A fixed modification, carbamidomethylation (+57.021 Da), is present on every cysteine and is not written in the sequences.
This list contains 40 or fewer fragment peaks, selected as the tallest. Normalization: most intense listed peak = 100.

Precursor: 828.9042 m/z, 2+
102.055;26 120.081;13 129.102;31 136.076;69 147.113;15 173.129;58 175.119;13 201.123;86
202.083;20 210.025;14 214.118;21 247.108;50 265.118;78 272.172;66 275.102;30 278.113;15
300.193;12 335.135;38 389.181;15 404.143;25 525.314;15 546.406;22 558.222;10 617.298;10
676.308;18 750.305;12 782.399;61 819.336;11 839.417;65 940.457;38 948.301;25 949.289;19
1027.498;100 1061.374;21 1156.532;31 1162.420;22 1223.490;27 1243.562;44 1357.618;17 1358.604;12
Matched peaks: 175.12 (y(1)), 272.17 (y(2)), 525.31 (y(5)), 782.40 (y(7)), 839.42 (y(8)), 940.46 (y(9)), 1027.50 (y(10)), 1156.53 (y(11)), 1243.56 (y(12)), 1357.62 (y(13)), 201.12 (b(2)), 300.19 (b(3)), 173.13 (a(2)), 202.08 (internal NS), 214.12 (internal VN), 102.06 (imm E)
Rank 1: SLVNSESTGPCGPVPR - near certain
Modifications: only the fixed ones; Chemical formula: C68H113N21O25S; Theoretical neutral mass: 1655.7937 Da; Share of listed intensity explained: 53%; Bond coverage: 11 of 15; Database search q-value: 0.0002; Organism: Trypanosoma brucei; Precursor neutral mass: 1655.794 Da; Order not shown by the fragments: S1-L2, P10-C11, G12-V14

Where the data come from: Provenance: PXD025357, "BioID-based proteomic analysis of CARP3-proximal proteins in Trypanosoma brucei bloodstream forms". The biological source of the sample is Trypanosoma brucei. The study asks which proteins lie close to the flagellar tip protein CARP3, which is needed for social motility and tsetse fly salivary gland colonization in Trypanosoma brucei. Sample conditions: material: cells; time: bloodstream form. Peptides were produced with trypsin as the protease. The experiment used Q Exactive as its mass spectrometer. Note that fragments of known charge are reported as if singly charged.